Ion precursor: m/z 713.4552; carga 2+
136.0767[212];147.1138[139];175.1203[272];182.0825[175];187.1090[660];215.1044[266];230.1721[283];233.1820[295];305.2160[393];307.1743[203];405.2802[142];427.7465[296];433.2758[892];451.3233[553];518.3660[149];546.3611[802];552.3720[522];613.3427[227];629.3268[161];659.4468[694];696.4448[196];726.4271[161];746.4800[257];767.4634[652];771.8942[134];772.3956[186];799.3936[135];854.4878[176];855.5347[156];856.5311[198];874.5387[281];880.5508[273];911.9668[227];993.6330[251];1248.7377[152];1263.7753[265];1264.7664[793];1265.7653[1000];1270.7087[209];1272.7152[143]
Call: [TMTpro]-QLISQTK[TMTpro]
Probability correct: 0.99
Calculated mass: 1424.8848 Da
Error: +7.7 ppm
Cleavages seen: 6 of 6
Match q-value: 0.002
Protein: Zinc finger MYND domain-containing protein 11 (Zmynd11, Q8R5C8)
Neutral mass: 1424.896 Da
Residues whose order the peaks leave open: none
Peak annotations: 305.2160 = intact tag; 405.2802 = a1; 433.2758 = b1; 451.3233 = y1; 518.3660 = a2; 546.3611 = b2; 552.3720 = y2; 659.4468 = b3; 746.4800 = b4; 767.4634 = y4; 856.5311 = b5-H2O; 874.5387 = b5; 880.5508 = y5; 993.6330 = y6

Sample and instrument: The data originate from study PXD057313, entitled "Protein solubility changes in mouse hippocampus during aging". Species: Mus musculus. Experimental condition: run type: fraction series; material: hippocampus; fraction: 13. The proteins were cleaved with trypsin. The measurements used Orbitrap Exploris 480 as the mass spectrometer and HCD for fragmentation.